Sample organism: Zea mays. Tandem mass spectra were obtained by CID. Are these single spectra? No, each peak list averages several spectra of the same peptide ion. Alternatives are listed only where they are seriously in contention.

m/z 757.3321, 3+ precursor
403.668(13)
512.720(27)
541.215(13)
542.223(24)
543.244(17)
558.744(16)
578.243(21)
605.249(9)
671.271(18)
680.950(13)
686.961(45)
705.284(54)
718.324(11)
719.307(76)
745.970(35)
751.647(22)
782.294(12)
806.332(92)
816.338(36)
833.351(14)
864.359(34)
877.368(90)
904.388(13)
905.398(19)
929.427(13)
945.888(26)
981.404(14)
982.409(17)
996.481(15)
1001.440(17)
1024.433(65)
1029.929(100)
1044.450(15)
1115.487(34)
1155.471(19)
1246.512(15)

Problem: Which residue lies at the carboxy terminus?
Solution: That is arginine (R).

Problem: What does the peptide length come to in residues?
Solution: Residue count: 20.

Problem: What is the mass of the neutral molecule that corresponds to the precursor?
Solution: 2268.974 Da, the result of (m/z minus 1.00728) times 3.

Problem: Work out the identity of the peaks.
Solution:
| m/z | ion |
|---|---|
| 403.668 | y6++ |
| 512.720 | y8++ |
| 542.223 | y4 |
| 543.244 | b5 |
| 578.243 | y9++ |
| 605.249 | y10-NH3++ |
| 671.271 | y11++ |
| 686.961 | y18+++ |
| 705.284 | y5 |
| 719.307 | y19+++ |
| 751.647 | precursor-NH3+++ |
| 806.332 | y6 |
| 816.338 | b8 |
| 864.359 | y15++ |
| 877.368 | y7 |
| 929.427 | b9 |
| 945.888 | y16++ |
| 981.404 | y17++ |
| 1024.433 | y8 |
| 1029.929 | y18++ |
| 1044.450 | b10 |
| 1115.487 | b11 |
| 1155.471 | y9 |
| 1246.512 | b12 |

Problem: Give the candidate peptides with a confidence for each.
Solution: NPPAYSDALDAMFATYDDHR
Confidence in the match: 98%
Could also be: none